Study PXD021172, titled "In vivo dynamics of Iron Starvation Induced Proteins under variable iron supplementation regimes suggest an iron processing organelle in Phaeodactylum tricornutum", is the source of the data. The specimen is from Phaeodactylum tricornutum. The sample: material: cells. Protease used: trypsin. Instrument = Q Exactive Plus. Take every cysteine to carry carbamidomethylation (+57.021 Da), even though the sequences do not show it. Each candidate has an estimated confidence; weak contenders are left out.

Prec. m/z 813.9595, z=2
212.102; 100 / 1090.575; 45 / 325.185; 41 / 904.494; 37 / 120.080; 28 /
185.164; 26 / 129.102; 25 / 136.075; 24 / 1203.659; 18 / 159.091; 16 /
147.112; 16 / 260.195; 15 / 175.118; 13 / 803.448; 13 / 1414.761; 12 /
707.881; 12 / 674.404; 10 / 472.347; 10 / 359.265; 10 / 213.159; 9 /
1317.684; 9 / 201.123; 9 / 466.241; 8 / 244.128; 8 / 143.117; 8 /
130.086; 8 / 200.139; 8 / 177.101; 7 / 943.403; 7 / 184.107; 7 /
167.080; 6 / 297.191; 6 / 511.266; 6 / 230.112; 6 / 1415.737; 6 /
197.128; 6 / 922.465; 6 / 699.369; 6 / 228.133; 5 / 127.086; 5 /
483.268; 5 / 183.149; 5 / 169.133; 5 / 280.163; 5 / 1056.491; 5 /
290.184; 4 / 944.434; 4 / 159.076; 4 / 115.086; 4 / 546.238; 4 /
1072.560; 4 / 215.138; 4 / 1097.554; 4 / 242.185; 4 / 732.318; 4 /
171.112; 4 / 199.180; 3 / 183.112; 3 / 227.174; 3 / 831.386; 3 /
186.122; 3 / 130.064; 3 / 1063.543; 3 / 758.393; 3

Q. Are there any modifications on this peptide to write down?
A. Modifications to report: none.

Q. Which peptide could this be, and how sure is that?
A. IVPNIWTESDIVLK 0.99

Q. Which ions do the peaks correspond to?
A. 147.11 -> y1; 260.20 -> y2; 359.27 -> y3; 472.35 -> y4; 674.40 -> y6; 803.45 -> y7; 904.49 -> y8; 1090.58 -> y9; 1203.66 -> y10; 1317.68 -> y11; 1414.76 -> y12; 707.88 -> y12²⁺; 213.16 -> b2; 129.10 -> y1-H2O; 130.09 -> y1-NH3; 242.19 -> y2-H2O; 1072.56 -> y9-H2O; 699.37 -> y12-NH3²⁺; 185.16 -> a2; 325.19 -> int(PNI); 511.27 -> int(PNIW); 159.09 -> W immonium

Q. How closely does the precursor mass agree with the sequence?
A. Taking 813.9587 as the calculated m/z, the error equals +1.0 ppm.

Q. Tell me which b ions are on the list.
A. b2.

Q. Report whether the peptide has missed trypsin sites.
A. No.